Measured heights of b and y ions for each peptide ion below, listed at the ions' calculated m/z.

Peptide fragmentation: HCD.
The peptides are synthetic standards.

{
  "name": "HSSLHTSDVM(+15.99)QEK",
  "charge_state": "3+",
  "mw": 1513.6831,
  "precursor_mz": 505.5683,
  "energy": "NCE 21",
  "x": [281.640, 332.164, 689.319, 852.377, 477.216, 953.424, 433.194, 562.273, 684.796, 765.345, 425.214, 375.680, 650.318, 645.803, 556.245, 482.728, 620.275, 551.249, 225.098, 147.113, 545.745, 276.155, 404.214, 426.692],
  "h": [100.0, 91.9, 70.7, 57.2, 53.0, 43.7, 41.9, 35.9, 34.9, 30.1, 25.6, 25.0, 23.3, 20.5, 18.9, 16.7, 15.0, 13.3, 11.5, 11.4, 10.8, 4.2, 3.3, 2.3],
  "ion": ["b5(2+)", "b6(2+)", "y12(2+)", "y7", "y8(2+)", "y8", "b8(2+)", "b5", "b12(2+)", "y6", "b4", "b7(2+)", "y5", "y11(2+)", "b10(2+)", "b9(2+)", "b11(2+)", "y4", "b2", "y1", "y9(2+)", "y2", "y3", "y7(2+)"]
}

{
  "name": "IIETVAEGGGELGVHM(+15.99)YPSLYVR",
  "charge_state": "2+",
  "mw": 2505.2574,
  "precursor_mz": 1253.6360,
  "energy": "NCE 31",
  "x": [734.420, 897.483, 1181.577, 227.175, 1750.858, 457.266, 1337.667, 1462.754, 975.973, 875.933, 1950.938, 1044.518, 1879.901, 437.251, 1076.031, 175.119, 1693.837, 356.218, 1140.552, 1450.751, 1579.794, 1772.852, 940.454, 1025.507, 627.371],
  "h": [100.0, 51.8, 40.1, 38.5, 37.0, 32.0, 30.8, 26.9, 25.0, 24.1, 23.7, 22.9, 20.5, 20.3, 19.8, 19.7, 19.6, 18.8, 15.7, 12.2, 11.8, 11.5, 11.3, 10.6, 10.1],
  "ion": ["y6", "y7", "y9", "b2", "y16", "b4", "y11", "b15", "y18(2+)", "y16(2+)", "y18", "y8", "y17", "y3", "y20(2+)", "y1", "y15", "b3", "y21(2+)", "y12", "y13", "b17", "y17(2+)", "y19(2+)", "b6"]
}

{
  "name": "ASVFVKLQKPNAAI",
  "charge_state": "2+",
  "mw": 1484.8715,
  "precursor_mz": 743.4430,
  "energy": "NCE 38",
  "x": [258.145, 485.272, 405.213, 613.367, 982.604, 159.076, 745.461, 854.509, 504.282, 1081.673, 132.102, 203.139, 873.519, 741.425, 491.806, 1228.741, 549.837, 632.377, 1098.667, 388.219, 614.874, 1001.614, 642.377],
  "h": [100.0, 95.7, 82.5, 68.4, 47.9, 42.5, 37.9, 30.0, 19.8, 17.0, 15.8, 14.7, 14.3, 14.1, 12.8, 9.2, 5.2, 4.4, 3.6, 3.5, 3.0, 2.9, 2.8],
  "ion": ["b3", "y5", "b4", "y6", "y9", "b2", "b7", "y8", "b5", "y10", "y1", "y2", "b8", "y7", "y9(2+)", "y11", "b10(2+)", "b6", "b10", "y4", "y11(2+)", "b9", "b12(2+)"]
}

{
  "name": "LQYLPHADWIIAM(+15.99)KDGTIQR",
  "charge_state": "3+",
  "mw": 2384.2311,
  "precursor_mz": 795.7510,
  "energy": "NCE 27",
  "x": [934.478, 934.972, 242.150, 405.213, 1072.552, 689.358, 991.020, 518.297, 817.453, 574.331, 1035.525, 1237.636, 885.951, 574.808, 964.488, 1148.609, 619.322, 175.119, 724.390, 409.230, 482.748, 1350.720, 1042.038, 1261.693, 1136.581, 938.473, 906.461, 562.780, 1124.552, 303.178],
  "h": [100.0, 93.7, 49.3, 47.9, 38.5, 11.1, 10.0, 10.0, 9.8, 9.3, 7.6, 5.4, 5.3, 4.3, 4.1, 3.8, 3.3, 3.2, 2.7, 2.4, 2.1, 2.0, 2.0, 2.0, 2.0, 1.8, 1.7, 1.5, 1.5, 1.4],
  "ion": ["y16(2+)", "b16(2+)", "b2", "b3", "y18(2+)", "y6", "y17(2+)", "b4", "y7", "y5", "y9", "b10", "y15(2+)", "y10(2+)", "y8", "y10", "b10(2+)", "y1", "y12(2+)", "y7(2+)", "y8(2+)", "b11", "b18(2+)", "y11", "y19(2+)", "b8", "b15(2+)", "b9(2+)", "b9", "y2"]
}

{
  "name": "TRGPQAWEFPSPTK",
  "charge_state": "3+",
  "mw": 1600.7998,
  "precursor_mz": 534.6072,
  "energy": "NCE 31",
  "x": [529.298, 611.326, 676.366, 805.409, 345.213, 926.448, 540.289, 797.405, 432.245, 147.113, 991.488, 265.153, 399.206, 728.354, 1062.526, 463.728, 338.687, 158.092],
  "h": [100.0, 83.0, 64.6, 59.0, 47.1, 41.9, 32.0, 30.1, 19.3, 17.6, 17.2, 15.0, 12.5, 11.3, 11.0, 10.5, 4.3, 2.2],
  "ion": ["y5", "b6", "y6", "y7", "y3", "b8", "b5", "b7", "y4", "y1", "y8", "y5(2+)", "b7(2+)", "b13(2+)", "y9", "b8(2+)", "y6(2+)", "b3(2+)"]
}

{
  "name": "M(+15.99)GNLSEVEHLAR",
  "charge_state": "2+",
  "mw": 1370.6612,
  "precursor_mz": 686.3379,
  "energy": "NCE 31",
  "x": [940.485, 205.064, 319.107, 853.453, 625.342, 724.410, 1053.569, 496.299, 246.156, 432.191, 359.240, 175.119, 1167.612, 1224.633, 584.309, 470.746, 527.288, 612.820, 519.223, 1126.520, 1013.436, 747.334, 648.266, 876.377, 427.230, 1197.557],
  "h": [100.0, 44.1, 42.9, 35.4, 34.0, 33.8, 32.8, 29.3, 16.5, 14.8, 12.7, 12.4, 9.8, 9.0, 5.3, 5.3, 5.3, 4.6, 2.3, 2.1, 2.0, 1.8, 1.7, 1.5, 1.5, 1.0],
  "ion": ["y8", "b2", "b3", "y7", "y5", "y6", "y9", "y4", "y2", "b4", "y3", "y1", "y10", "y11", "y10(2+)", "y8(2+)", "y9(2+)", "y11(2+)", "b5", "b10", "b9", "b7", "b6", "b8", "y7(2+)", "b11"]
}

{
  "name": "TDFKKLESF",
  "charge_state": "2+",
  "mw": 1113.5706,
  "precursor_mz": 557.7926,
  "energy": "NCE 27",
  "x": [449.755, 166.086, 253.118, 217.082, 898.503, 507.269, 862.467, 733.424, 751.435, 623.340, 475.253, 364.150, 431.737, 620.340, 1013.530, 367.216, 376.221, 382.161],
  "h": [100.0, 30.9, 30.2, 29.4, 25.5, 21.8, 20.8, 19.3, 18.7, 18.1, 15.2, 6.7, 5.6, 5.1, 4.9, 3.0, 2.9, 2.7],
  "ion": ["y7(2+)", "y1", "y2", "b2", "y7", "y8(2+)", "b7", "b6", "y6", "y5", "b8(2+)", "b3", "b7(2+)", "b5", "y8", "b6(2+)", "y6(2+)", "y3"]
}